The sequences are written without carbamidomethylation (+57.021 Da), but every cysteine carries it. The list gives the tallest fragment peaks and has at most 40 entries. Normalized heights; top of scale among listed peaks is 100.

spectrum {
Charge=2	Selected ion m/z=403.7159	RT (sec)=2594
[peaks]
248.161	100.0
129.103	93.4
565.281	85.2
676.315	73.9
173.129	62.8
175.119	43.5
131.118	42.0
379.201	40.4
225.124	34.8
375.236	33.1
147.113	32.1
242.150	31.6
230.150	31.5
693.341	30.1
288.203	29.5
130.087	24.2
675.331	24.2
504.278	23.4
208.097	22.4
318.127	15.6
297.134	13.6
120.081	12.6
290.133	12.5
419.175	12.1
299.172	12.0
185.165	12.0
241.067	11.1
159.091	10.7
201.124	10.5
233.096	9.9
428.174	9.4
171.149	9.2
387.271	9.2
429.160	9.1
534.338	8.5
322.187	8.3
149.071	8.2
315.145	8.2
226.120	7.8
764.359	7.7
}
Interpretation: IQWMTK
Probability: 99%
Mods: none
Chemical formula: C37H59N9O9S
Mass error: +2.0 ppm
Bonds covered: 5 of 5
From protein: Tripeptidyl-peptidase 2 (TPP2, P29144)
Species: Homo sapiens
Observed mass: 805.417 Da
Ions assigned: y1 +K = 147.113; y2 +T = 248.161; y3 +M = 379.201; y4 +W = 565.281; y5 +Q = 693.341; b2 +IQ = 242.150; y1-H2O = 129.103; y1-NH3 = 130.087; y2-H2O = 230.150; y5-H2O = 675.331; y5-NH3 = 676.315; b2-NH3 = 225.124; int MT = 233.096; int WM-CO = 290.133; int QW = 315.145; int WM = 318.127; int WMT = 419.175; W immonium = 159.091

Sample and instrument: Organism of origin: Homo sapiens. Protein cleavage by trypsin. Which fragmentation method? HCD.